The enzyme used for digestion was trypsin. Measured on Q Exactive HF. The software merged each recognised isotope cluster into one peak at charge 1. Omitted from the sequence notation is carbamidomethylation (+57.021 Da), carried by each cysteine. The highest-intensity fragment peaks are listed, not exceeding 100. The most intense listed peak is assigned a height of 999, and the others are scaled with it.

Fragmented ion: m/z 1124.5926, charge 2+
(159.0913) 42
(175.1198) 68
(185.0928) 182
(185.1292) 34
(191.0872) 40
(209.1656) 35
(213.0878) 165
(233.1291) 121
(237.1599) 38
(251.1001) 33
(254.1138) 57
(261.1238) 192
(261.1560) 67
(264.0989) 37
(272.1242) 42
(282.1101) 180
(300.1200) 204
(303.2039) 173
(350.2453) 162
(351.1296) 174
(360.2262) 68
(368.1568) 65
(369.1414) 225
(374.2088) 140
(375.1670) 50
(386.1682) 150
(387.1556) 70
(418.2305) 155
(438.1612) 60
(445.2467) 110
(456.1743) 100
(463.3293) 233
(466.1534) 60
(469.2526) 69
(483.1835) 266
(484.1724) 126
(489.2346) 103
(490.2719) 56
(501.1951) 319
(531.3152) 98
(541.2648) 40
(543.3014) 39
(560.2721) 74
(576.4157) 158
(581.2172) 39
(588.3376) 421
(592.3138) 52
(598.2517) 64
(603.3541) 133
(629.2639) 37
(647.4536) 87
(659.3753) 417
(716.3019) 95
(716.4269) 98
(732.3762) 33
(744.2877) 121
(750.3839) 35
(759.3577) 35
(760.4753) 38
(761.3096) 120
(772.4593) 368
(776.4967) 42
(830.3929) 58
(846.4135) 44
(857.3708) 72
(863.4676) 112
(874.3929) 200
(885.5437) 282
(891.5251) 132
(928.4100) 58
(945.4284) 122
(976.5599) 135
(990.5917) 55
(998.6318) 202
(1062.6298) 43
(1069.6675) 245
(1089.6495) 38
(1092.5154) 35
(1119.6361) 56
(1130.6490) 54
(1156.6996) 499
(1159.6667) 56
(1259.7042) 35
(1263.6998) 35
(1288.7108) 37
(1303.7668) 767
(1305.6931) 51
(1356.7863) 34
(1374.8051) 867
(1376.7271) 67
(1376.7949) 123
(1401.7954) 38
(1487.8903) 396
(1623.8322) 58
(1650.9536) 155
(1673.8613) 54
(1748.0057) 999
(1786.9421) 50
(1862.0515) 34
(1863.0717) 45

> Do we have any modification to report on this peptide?
None.

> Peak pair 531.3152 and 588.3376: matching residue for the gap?
They sit 57.0224 apart, and that matches glycine (G) (residue mass 57.0215).

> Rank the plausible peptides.
DPSSNPYLAFSALLLAGLDGVK (almost certain)

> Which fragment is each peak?
a2 (185.09), internal LA (185.13), b2 (213.09), internal PY-CO (233.13), internal PY (261.12), a3 (272.12), b3-H2O (282.11), b3 (300.12), y3 (303.20), b4-H2O (369.14), internal PYL (374.21), internal NPY (375.17), internal PSSN (386.17), b4 (387.16), y4 (418.23), internal PYLA (445.25), b5-H2O (483.18), b5-NH3 (484.17), b5 (501.20), y5 (531.32), b6-NH3 (581.22), y6 (588.34), internal PYLAF (592.31), b6 (598.25), y7 (659.38), b7-NH3 (744.29), b7 (761.31), y8 (772.46), b8-NH3 (857.37), b8 (874.39), y9 (885.54), b9-NH3 (928.41), b9 (945.43), y10 (998.63), y11 (1069.67), y12 (1156.70), y13 (1303.77), y14-H2O (1356.79), y14 (1374.81), y15 (1487.89), y16 (1650.95), y17 (1748.01), y18 (1862.05)